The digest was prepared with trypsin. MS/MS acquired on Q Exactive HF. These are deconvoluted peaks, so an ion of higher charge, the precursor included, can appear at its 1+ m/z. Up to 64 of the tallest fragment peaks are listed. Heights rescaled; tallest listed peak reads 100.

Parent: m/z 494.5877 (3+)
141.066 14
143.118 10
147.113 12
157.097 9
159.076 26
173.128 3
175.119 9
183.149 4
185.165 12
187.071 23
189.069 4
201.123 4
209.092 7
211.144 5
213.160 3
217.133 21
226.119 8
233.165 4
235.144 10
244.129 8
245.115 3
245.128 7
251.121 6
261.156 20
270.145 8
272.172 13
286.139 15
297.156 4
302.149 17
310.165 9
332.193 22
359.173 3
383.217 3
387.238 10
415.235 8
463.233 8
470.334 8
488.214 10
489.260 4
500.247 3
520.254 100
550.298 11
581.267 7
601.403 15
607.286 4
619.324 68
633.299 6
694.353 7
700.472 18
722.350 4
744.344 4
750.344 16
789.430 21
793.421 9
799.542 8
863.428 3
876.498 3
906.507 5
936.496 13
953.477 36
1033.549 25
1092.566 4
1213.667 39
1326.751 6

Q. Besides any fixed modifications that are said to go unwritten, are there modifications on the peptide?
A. None to report.

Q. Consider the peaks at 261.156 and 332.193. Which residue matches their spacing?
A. Gap: 71.037 | Match: alanine (A) | Residue mass: 71.037

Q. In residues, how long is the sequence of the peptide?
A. It has 14 residues.

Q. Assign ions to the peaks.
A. y1 = 147.113; y2 = 261.156; y3 = 332.193; y4 = 463.233; y5 = 520.254; y6 = 619.324; y6++ = 310.165; y8 = 789.430; y9 = 936.496; y10 = 1033.549; b2 = 187.071; b3 = 286.139; b7 = 750.344; b8 = 863.428; y2-NH3 = 244.129; a2 = 159.076; a7 = 722.350; VG internal = 157.097; IV-CO internal = 185.165; GM internal = 189.069; IV internal = 213.160; PF-CO internal = 217.133; PF internal = 245.128; PFG internal = 302.149; VGMA internal = 359.173; PFGI internal = 415.235

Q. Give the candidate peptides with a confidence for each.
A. {"GEVYPFGIVGMANK": "99%"}

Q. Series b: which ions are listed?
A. b2, b3, b7 and b8.